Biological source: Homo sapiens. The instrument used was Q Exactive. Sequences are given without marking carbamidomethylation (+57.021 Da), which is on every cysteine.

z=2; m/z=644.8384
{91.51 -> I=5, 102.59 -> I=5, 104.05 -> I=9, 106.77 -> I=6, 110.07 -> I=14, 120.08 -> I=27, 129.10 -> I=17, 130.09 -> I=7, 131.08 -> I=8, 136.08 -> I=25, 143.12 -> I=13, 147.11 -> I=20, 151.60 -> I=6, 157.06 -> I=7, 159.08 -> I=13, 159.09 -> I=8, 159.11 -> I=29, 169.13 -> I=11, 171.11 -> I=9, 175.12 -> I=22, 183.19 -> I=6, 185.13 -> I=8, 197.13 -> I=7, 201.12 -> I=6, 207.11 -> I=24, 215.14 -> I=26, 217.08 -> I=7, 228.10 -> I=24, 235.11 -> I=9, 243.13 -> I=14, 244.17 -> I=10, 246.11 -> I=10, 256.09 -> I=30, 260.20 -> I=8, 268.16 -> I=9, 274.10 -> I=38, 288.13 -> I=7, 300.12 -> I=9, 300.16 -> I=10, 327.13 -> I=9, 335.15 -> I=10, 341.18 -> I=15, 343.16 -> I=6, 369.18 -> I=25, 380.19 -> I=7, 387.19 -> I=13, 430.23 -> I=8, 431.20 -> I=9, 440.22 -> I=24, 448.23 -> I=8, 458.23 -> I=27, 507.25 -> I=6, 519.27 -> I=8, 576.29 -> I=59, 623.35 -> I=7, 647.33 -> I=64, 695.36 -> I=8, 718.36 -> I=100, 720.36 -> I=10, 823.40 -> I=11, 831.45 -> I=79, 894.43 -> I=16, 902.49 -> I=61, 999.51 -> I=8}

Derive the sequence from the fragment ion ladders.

With m/z 644.8384 and charge 2+, the precursor has a neutral mass of 1287.662 Da.

y series, C-terminal end first, starting from the mass of water plus a proton (19.018):
y1 175.12: +156.10 = R
y2 335.15: +160.03 = C(+57.02)
y3 448.23: +113.08 = L/I
y4 519.27: +71.04 = A
y5 576.29: +57.02 = G
y6 647.33: +71.04 = A
y7 718.36: +71.03 = A
y8 831.45: +113.09 = L/I
y9 902.49: +71.04 = A
How far from the last y ion to MH+? 386.18 = residues not identified by this step

b series, reading in from the N-terminus, initial value a proton (1.007):
b ion 274.10: +273.09 = a gap that may be S + W (this step gives no order)
b ion 387.19: +113.09 = L/I
b ion 458.23: +71.04 = A

So far the sequence reads <gap 273.09>LALAAGALCR, with masses in place of the unread parts. L is written for L/I.

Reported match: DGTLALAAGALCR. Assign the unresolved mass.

The gap of 273.09 is DGT, calculated 273.096.
Total: 1287.661 Da calculated, 1287.662 Da from the precursor.

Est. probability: 0.99
Labelled peaks: 175.12 (y1) | 335.15 (y2) | 448.23 (y3) | 519.27 (y4) | 576.29 (y5) | 647.33 (y6) | 718.36 (y7) | 831.45 (y8) | 902.49 (y9) | 274.10 (b3) | 387.19 (b4) | 458.23 (b5) | 430.23 (y3-18) | 431.20 (y3-17) | 256.09 (b3-18) | 369.18 (b4-18) | 440.22 (b5-18) | 695.36 (b8-18) | 246.11 (a3) | 131.08 (int(GT-28)) | 159.08 (int(GT)) | 185.13 (int(LA)) | 197.13 (int(TL-18)) | 215.14 (int(TL))